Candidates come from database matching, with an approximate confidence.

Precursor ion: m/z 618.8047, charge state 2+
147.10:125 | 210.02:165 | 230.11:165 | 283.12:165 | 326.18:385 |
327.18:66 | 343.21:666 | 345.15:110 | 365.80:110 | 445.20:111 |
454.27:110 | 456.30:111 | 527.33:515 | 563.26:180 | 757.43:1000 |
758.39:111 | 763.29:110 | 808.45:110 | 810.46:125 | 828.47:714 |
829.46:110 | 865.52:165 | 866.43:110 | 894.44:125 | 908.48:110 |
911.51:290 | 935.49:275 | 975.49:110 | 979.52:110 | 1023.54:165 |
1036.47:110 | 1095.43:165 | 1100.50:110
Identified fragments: y3-NH3+ at 326.18, y3+ at 343.21, y4+ at 456.30, y5+ at 527.33, y7+ at 757.43, b7-H2O+ at 763.29, y8-H2O+ at 810.46, y8+ at 828.47, y9+ at 975.49
ID: FNM(ox)ATEALPAR
Estimated probability: 0.99
Calculated monoisotopic mass: 1235.5969 Da
Matched intensity: 53%
Cleavages seen: 6 of 10
Measured neutral mass: 1235.595 Da
Order not shown by the fragments: F1-N2, T5-E6, P9-R11

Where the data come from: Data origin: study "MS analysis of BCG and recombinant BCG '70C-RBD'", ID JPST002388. Sample details: organism: Mycobacterium bovis BCG; medium: Sauton medium; extract: SDS-PAGE gel band, in-gel trypsin digest. Protease used: trypsin. Source instrument: TripleTOF 5600.